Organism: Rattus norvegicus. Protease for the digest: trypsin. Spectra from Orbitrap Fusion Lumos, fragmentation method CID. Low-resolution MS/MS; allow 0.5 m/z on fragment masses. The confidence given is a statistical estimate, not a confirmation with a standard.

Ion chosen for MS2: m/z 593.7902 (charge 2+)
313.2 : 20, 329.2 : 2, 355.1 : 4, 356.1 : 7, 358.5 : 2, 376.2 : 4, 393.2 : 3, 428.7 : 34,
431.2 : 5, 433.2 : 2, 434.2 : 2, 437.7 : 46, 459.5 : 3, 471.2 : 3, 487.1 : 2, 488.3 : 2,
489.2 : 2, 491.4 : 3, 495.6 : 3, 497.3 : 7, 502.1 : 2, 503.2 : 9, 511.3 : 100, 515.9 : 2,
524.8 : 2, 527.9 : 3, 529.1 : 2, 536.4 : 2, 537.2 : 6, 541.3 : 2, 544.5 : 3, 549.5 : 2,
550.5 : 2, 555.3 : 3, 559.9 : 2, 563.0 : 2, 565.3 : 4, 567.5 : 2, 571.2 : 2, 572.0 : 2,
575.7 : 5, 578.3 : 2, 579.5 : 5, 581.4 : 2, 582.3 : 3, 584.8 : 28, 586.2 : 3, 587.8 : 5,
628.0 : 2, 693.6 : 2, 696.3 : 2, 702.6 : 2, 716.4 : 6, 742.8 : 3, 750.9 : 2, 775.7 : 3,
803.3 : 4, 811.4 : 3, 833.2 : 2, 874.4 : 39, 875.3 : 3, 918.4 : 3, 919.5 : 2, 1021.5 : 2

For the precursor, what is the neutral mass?
Evaluating 2 × (m/z − 1.00728) gives 1185.566 Da.

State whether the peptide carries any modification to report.
Yes. To be listed: a TMT 6/10/11-plex tag on the N-terminus and oxidation on M1.

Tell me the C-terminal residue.
Residue: phenylalanine (F).

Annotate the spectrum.
874.4 b6, 584.8 prec-H2O++, 313.2 y2, 716.4 b4, 491.4 b2, 471.2 y4, 875.3 b6 iso1, 582.3 y5-NH3, 696.3 y6, 1021.5 b7

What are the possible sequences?
- (+229.16)-M(+15.99)NPQSAFF (confidence 98%)

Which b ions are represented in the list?
b2, b4, b6 and b7.

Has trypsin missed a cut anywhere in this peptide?
Zero missed sites.